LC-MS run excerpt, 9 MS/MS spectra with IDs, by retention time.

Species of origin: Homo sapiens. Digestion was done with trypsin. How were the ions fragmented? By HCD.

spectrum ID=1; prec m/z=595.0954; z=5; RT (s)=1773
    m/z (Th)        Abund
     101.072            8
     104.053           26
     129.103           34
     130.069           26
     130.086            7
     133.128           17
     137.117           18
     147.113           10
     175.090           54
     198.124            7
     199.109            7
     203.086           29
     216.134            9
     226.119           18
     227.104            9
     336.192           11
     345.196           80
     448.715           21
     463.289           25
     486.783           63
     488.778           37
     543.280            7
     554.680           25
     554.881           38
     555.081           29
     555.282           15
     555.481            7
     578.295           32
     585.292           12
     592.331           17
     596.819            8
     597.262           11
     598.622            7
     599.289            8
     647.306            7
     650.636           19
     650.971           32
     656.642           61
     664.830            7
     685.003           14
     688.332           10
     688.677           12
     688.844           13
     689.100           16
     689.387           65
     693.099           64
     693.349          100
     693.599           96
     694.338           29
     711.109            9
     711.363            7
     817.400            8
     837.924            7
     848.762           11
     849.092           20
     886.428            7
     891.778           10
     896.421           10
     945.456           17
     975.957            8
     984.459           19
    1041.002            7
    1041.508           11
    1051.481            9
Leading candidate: MAPQENQLQEKENSRPDSSLPETSKK, probability 0.90
Cleavages seen: 8 of 25
Protein: DNA repair protein XRCC4 (XRCC4, Q13426)
Ions assigned: {"y1": 147.11, "y4": 463.29, "y5": 592.33, "y6": 689.39, "y6²⁺": 345.20, "y9²⁺": 488.78, "y15²⁺": 837.92, "y22³⁺": 848.76, "y24⁵⁺": 554.68, "b2": 203.09, "y1-H2O": 129.10, "y1-NH3": 130.09, "y6-H2O²⁺": 336.19, "a2": 175.09, "PETSK internal": 543.28, "PQENQ internal": 597.26, "immonium Q": 101.07, "immonium M": 104.05, "y24⁵⁺ 13C": 554.88, "y24⁵⁺ 13C2": 555.08, "y24⁵⁺ 13C3": 555.28, "y22³⁺ 13C": 849.09}

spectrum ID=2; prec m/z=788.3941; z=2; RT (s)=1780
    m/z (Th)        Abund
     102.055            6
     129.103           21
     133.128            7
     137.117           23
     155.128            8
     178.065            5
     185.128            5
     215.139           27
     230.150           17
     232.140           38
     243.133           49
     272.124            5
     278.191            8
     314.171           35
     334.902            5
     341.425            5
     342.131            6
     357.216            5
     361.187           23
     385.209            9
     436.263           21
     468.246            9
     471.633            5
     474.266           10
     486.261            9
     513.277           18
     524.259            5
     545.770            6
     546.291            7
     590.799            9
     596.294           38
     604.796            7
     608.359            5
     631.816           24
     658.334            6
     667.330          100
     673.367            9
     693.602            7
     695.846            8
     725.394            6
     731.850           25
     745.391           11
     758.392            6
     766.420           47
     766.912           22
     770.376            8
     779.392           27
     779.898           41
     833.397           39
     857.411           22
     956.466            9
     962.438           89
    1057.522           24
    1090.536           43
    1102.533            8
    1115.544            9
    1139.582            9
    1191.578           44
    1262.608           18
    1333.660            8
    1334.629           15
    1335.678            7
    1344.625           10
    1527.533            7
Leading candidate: LEAATKEC[+57.0215]QALEGR, probability 0.99
Cleavages seen: 11 of 13
Protein: NF-kappa-B essential modulator (IKBKG, Q9Y6K9)
Ions assigned: {"y2": 232.14, "y3": 361.19, "y4": 474.27, "y6": 673.37, "y7": 833.40, "y8": 962.44, "y9": 1090.54, "y9²⁺": 545.77, "y10": 1191.58, "y10²⁺": 596.29, "y11": 1262.61, "y11²⁺": 631.82, "y12": 1333.66, "y12²⁺": 667.33, "y13²⁺": 731.85, "b2": 243.13, "b3": 314.17, "b4": 385.21, "b5": 486.26, "b10": 1102.53, "b12": 1344.63, "y12-H2O²⁺": 658.33, "b5-H2O": 468.25, "b7-H2O": 725.39, "a2": 215.14, "a4": 357.22, "precursor-H2O²⁺": 779.39, "AL internal": 185.13, "TK internal": 230.15, "EAA internal": 272.12, "immonium E": 102.06, "precursor-H2O²⁺ 13C": 779.90}

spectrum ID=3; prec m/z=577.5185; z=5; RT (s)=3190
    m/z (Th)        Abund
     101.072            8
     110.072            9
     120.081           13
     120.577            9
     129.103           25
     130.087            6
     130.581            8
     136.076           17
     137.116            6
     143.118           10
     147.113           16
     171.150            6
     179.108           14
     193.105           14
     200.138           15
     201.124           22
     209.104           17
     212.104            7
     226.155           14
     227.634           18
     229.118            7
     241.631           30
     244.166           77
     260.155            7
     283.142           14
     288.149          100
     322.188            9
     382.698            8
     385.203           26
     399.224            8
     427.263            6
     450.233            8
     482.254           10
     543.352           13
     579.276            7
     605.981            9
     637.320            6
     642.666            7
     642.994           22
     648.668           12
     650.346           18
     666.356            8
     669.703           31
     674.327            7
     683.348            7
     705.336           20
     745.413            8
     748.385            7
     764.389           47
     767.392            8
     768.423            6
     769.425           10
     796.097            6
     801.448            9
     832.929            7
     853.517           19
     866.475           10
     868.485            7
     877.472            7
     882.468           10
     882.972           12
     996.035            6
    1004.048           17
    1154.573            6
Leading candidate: RMPPPANLPSLKAENKGNDPNVSLVPK, probability 0.90
Cleavages seen: 10 of 26
Protein: Protein PRRC2A (PRRC2A, P48634)
Ions assigned: {"y1": 147.11, "y2": 244.17, "y5": 543.35, "y8": 853.52, "y8²⁺": 427.26, "y19²⁺": 1004.05, "y19³⁺": 669.70, "y21³⁺": 745.41, "y23³⁺": 801.45, "b2": 288.15, "b3": 385.20, "b3²⁺": 193.11, "b4": 482.25, "b4²⁺": 241.63, "b6": 650.35, "b7": 764.39, "b7²⁺": 382.70, "b8": 877.47, "y1-H2O": 129.10, "y1-NH3": 130.09, "y2-H2O": 226.16, "a2": 260.16, "KA internal": 200.14, "SL internal": 201.12, "PN internal": 212.10, "PAN internal": 283.14}

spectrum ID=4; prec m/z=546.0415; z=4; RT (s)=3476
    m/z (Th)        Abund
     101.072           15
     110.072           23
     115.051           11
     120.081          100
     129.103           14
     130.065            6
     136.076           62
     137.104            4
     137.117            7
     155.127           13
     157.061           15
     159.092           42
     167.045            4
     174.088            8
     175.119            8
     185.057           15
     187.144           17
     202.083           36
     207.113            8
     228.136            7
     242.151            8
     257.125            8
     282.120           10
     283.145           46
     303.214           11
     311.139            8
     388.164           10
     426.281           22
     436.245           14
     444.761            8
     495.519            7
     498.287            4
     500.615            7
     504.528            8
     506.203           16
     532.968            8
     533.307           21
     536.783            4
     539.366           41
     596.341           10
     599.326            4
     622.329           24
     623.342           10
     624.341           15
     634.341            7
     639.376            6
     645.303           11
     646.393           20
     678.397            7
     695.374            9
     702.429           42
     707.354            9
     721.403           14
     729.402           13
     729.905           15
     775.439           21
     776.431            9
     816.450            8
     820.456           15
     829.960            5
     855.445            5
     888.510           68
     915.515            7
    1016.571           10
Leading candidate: FYAGQMKEPIQLEITEKR, probability 0.90
Cleavages seen: 8 of 17
Protein: Caspase recruitment domain-containing protein 8 (CARD8, Q9Y2G2)
Ions assigned: {"y1": 175.12, "y2": 303.21, "y4": 533.31, "y5": 646.39, "y6": 775.44, "y7": 888.51, "y7²⁺": 444.76, "y8": 1016.57, "y16³⁺": 624.34, "b2": 311.14, "y7-NH3²⁺": 436.25, "a2": 283.15, "AGQ internal": 257.13, "AGQM internal": 388.16, "immonium Q": 101.07, "immonium F": 120.08, "immonium Y": 136.08}

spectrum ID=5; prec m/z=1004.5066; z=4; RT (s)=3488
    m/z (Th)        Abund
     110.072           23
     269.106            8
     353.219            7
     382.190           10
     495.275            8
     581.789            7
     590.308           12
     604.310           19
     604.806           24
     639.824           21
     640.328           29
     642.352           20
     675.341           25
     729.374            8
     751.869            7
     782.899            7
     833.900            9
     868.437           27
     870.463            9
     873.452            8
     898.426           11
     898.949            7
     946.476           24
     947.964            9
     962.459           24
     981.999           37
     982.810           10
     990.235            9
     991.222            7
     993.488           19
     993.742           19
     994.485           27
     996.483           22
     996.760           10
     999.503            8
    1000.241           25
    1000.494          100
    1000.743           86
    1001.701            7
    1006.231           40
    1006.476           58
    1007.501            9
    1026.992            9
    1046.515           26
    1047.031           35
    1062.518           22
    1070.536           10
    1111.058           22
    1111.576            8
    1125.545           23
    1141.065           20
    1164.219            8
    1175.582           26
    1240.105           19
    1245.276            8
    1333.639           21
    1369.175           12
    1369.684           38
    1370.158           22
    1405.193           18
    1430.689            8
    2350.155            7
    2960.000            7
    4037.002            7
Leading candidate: KRELDVEEAHAASTEEKEAGVGNGTC[+57.0215]APVRLPFSGFR, probability 0.90
Cleavages seen: 14 of 36
Protein: m7GpppX diphosphatase (DCPS, Q96C86)
Ions assigned: {"y14²⁺": 782.90, "y16²⁺": 868.44, "y18²⁺": 946.48, "y19²⁺": 982.00, "y20²⁺": 1046.52, "y25²⁺": 1333.64, "y26²⁺": 1369.18, "b5": 642.35, "b7": 870.46, "b8": 999.50, "b9": 1070.54, "b10²⁺": 604.31, "b11²⁺": 639.82, "b12²⁺": 675.34, "b15²⁺": 833.90, "b16²⁺": 898.43, "b17²⁺": 962.46, "b18²⁺": 1026.99, "b19²⁺": 1062.52, "precursor-NH3⁴⁺": 1000.24, "immonium H": 110.07, "b10²⁺ 13C": 604.81, "b11²⁺ 13C": 640.33, "precursor-NH3⁴⁺ 13C": 1000.49, "precursor-NH3⁴⁺ 13C2": 1000.74}

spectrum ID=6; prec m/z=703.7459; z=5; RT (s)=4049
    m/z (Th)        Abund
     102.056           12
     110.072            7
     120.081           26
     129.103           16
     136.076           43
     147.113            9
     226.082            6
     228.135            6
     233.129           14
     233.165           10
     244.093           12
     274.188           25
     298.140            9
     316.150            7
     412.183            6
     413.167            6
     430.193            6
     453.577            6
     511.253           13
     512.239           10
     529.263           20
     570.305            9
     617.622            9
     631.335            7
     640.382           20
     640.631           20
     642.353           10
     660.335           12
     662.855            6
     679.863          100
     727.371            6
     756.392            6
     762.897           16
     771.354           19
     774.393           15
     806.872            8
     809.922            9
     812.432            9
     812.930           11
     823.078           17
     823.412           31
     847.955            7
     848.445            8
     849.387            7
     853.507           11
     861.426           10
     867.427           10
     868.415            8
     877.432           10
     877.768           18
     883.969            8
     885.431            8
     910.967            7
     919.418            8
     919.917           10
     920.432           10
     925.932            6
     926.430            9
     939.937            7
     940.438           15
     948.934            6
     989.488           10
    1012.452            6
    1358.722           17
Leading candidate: QATEVLNEYFYSHLSNPYPSEEAKEELAKK, probability 0.90
Cleavages seen: 10 of 29
Protein: Pre-B-cell leukemia transcription factor 2 (PBX2, P40425)
Ions assigned: {"y1": 147.11, "y11²⁺": 631.34, "y12": 1358.72, "y12²⁺": 679.86, "y12³⁺": 453.58, "y14²⁺": 809.92, "y21³⁺": 823.08, "y22³⁺": 877.43, "b4": 430.19, "b5": 529.26, "b6": 642.35, "b7": 756.39, "b8": 885.43, "b16²⁺": 948.93, "y1-H2O": 129.10, "b4-H2O": 412.18, "b4-NH3": 413.17, "b5-H2O": 511.25, "b5-NH3": 512.24, "b8-H2O": 867.43, "b8-NH3": 868.42, "b16-H2O²⁺": 939.94, "b16-NH3²⁺": 940.44, "NE-H2O internal": 226.08, "LN internal": 228.14, "NE internal": 244.09, "immonium E": 102.06, "immonium H": 110.07, "immonium F": 120.08, "immonium Y": 136.08, "y21³⁺ 13C": 823.41, "y22³⁺ 13C": 877.77}

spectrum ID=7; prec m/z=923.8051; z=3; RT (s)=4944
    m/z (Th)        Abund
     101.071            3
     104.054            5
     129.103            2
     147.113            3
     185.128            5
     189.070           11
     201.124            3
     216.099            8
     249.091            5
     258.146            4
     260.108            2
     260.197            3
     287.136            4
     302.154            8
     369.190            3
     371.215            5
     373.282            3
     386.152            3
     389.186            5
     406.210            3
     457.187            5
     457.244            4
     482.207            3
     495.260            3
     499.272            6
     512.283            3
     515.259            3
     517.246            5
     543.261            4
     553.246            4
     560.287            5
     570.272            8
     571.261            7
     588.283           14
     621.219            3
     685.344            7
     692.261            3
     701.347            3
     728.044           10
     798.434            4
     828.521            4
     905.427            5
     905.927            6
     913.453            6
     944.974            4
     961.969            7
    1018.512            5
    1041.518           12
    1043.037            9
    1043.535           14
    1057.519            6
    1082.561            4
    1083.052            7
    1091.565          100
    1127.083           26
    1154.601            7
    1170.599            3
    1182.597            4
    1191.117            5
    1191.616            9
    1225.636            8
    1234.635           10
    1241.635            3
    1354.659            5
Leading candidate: MGLSQAPPVSWNGERESDVVQELLK, probability 0.90
Cleavages seen: 11 of 24
Protein: Ubiquitin carboxyl-terminal hydrolase 36 (USP36, Q9P275)
Ions assigned: {"y1": 147.11, "y2": 260.20, "y3": 373.28, "y7": 828.52, "y16²⁺": 944.97, "y18²⁺": 1043.04, "y19²⁺": 1091.57, "y20²⁺": 1127.08, "y21²⁺": 1191.12, "y22²⁺": 1234.64, "b2": 189.07, "b3": 302.15, "b4": 389.19, "b5": 517.25, "b6": 588.28, "y1-H2O": 129.10, "y19-H2O²⁺": 1082.56, "y19-NH3²⁺": 1083.05, "y21-NH3²⁺": 1182.60, "b6-H2O": 570.27, "b6-NH3": 571.26, "a6": 560.29, "LS internal": 201.12, "SQ internal": 216.10, "GLS internal": 258.15, "SQA internal": 287.14, "immonium Q": 101.07, "immonium M": 104.05, "y18²⁺ 13C": 1043.54, "y21²⁺ 13C": 1191.62}

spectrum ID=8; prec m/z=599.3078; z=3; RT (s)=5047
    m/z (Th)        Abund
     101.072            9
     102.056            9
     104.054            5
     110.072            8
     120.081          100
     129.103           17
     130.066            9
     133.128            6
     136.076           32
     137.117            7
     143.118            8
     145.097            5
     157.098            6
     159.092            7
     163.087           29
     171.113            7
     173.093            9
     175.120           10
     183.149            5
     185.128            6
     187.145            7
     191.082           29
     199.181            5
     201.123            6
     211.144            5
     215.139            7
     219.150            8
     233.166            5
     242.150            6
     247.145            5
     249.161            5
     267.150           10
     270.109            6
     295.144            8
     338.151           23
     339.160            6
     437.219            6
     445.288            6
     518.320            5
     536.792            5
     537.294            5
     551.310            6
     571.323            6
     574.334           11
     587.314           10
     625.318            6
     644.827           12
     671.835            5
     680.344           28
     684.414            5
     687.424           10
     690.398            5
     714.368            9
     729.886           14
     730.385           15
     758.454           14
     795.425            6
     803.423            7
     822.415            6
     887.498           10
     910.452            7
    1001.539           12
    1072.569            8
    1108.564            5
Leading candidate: [+43.0058]-FFVADTANEALEAAKR, probability 0.99
Cleavages seen: 13 of 15
Protein: Succinate--CoA ligase [GDP-forming] subunit beta, mitochondrial (SUCLG2, Q96I99)
Ions assigned: {"y1": 175.12, "y4": 445.29, "y5": 574.33, "y6": 687.42, "y7": 758.45, "y8": 887.50, "y9": 1001.54, "y10": 1072.57, "y10²⁺": 536.79, "y11²⁺": 587.31, "y12²⁺": 644.83, "y13²⁺": 680.34, "y14²⁺": 729.89, "y15²⁺": 803.42, "b1": 191.08, "b2": 338.15, "b3": 437.22, "y13-NH3²⁺": 671.84, "a1": 163.09, "VA-CO internal": 143.12, "TA-CO internal": 145.10, "VA internal": 171.11, "TA internal": 173.09, "AL internal": 185.13, "FV-CO internal": 219.15, "FV internal": 247.15, "immonium E": 102.06, "immonium F": 120.08, "y10²⁺ 13C": 537.29, "y14²⁺ 13C": 730.39}

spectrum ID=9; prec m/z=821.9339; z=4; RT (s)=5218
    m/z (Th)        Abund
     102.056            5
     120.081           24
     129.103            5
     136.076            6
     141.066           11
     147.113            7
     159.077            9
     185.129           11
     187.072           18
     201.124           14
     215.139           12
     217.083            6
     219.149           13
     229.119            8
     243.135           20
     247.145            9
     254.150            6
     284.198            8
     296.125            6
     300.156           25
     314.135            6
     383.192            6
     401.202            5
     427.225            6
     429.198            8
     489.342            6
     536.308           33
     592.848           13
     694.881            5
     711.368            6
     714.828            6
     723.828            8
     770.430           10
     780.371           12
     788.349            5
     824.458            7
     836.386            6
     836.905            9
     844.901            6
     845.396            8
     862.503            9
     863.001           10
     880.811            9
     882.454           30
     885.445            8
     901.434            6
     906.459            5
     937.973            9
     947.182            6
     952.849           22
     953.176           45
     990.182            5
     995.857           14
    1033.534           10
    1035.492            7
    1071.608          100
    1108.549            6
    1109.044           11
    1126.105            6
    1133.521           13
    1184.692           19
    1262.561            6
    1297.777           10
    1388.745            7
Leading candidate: ADLESESFRPNLSDPSELLLPDQIEKLTK, probability 0.90
Cleavages seen: 10 of 28
Protein: Oxidation resistance protein 1 (OXR1, Q8N573)
Ions assigned: {"y1": 147.11, "y4": 489.34, "y9": 1071.61, "y9²⁺": 536.31, "y10": 1184.69, "y10²⁺": 592.85, "y11": 1297.78, "y15²⁺": 862.50, "y23³⁺": 880.81, "y25³⁺": 952.85, "y26³⁺": 995.86, "b2": 187.07, "b3": 300.16, "b4": 429.20, "y1-H2O": 129.10, "a2": 159.08, "a4": 401.20, "LS internal": 201.12, "LT internal": 215.14, "ES internal": 217.08, "DL internal": 229.12, "LE internal": 243.14, "PSE-H2O internal": 296.13, "PSE internal": 314.14, "PDQIEK internal": 711.37, "immonium E": 102.06, "immonium F": 120.08, "y15²⁺ 13C": 863.00, "y25³⁺ 13C": 953.18}